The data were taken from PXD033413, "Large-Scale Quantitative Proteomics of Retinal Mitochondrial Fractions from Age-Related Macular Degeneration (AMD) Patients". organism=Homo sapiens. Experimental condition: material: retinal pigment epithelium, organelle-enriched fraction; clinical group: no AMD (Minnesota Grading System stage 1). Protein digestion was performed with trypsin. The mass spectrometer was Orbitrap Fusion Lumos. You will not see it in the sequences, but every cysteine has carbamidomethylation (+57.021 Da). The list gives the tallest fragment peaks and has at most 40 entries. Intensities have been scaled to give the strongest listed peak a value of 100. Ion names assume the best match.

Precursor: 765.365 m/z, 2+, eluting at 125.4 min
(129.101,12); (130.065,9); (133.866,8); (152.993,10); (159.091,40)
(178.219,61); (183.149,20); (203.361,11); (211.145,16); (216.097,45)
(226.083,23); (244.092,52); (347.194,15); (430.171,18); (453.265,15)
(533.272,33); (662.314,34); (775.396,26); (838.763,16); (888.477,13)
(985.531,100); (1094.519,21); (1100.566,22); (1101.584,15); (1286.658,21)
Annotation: {"y1-18": 129.101, "Imm-W": 159.091, "internal-PI-28": 183.149, "internal-PI": 211.145, "a2": 216.097, "b2-18": 226.083, "b2": 244.092, "y3": 347.194, "b3": 430.171, "y4": 533.272, "y5": 662.314, "y6": 775.396, "y7": 888.477, "y8": 985.531, "y9": 1100.566, "y10": 1286.658}
Putative peptide: NEWDPIIEWAEK
Confidence: confident
Alternatives: n/a
Calculated mass: 1528.7198 Da
Cleavages seen: 8 of 11
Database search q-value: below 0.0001
From protein: ATP synthase mitochondrial F1 complex assembly factor 2 (ATPAF2, Q8N5M1)
Location: 156-167
Protein's organism: Homo sapiens